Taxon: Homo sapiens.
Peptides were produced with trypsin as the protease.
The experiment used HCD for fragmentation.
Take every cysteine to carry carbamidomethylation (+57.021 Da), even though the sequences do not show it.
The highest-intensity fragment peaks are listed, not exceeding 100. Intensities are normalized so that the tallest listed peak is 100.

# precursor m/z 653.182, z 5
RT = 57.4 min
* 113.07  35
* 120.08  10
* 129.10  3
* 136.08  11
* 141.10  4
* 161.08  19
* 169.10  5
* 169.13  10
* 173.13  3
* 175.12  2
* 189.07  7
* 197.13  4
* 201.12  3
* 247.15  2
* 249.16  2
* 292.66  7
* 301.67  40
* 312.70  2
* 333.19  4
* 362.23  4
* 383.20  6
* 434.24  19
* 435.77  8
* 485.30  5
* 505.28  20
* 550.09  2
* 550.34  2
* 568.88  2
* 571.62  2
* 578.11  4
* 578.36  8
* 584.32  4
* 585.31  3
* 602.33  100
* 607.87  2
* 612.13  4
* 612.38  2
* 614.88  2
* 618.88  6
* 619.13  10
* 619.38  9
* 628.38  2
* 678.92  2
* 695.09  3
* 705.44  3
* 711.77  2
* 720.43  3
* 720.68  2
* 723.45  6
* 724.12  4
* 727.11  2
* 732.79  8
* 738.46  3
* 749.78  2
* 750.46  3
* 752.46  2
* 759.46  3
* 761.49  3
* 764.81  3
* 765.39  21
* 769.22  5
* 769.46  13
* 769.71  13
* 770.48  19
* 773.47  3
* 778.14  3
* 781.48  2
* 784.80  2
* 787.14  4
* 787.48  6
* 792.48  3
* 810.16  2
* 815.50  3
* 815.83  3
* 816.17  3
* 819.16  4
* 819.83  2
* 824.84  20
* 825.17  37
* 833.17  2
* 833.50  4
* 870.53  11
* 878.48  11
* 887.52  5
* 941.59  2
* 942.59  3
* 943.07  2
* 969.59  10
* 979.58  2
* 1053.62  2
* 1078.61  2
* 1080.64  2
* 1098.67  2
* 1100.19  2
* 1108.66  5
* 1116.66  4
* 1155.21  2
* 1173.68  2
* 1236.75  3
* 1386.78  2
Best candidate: GMPVTARVVFVFGPDKKLKLSILYPATTGR
Chance of being right: 90%
Modifications: none | Molecular formula: C152H249N39O38S | Monoisotopic mass: 3260.8471 Da | Matched intensity: 47% | Cleavages seen: 9 of 29 | Source protein: Peroxiredoxin-6 (PRDX6, P30041) | Protein positions: 126-155 | Organism: Homo sapiens
Interpreted peaks: 175.12 [y1]; 333.19 [y3]; 434.24 [y4]; 505.28 [y5]; 602.33 [y6]; 301.67 [y6^2]; 765.39 [y7]; 383.20 [y7^2]; 878.48 [y8]; 979.58 [y18^2]; 189.07 [b2]; 833.17 [b23^3]; 887.52 [b24^3]; 584.32 [y6-H2O]; 292.66 [y6-H2O^2]; 1173.68 [y11-H2O]; 161.08 [a2]; 141.10 [PA-CO internal]; 169.10 [PA internal]; 169.13 [PV-CO internal]; 173.13 [VT-CO internal]; 197.13 [PV internal]; 201.12 [VT internal]; 247.15 [VF internal]; 120.08 [F immonium]; 136.08 [Y immonium]; 833.50 [b23^3 iso1]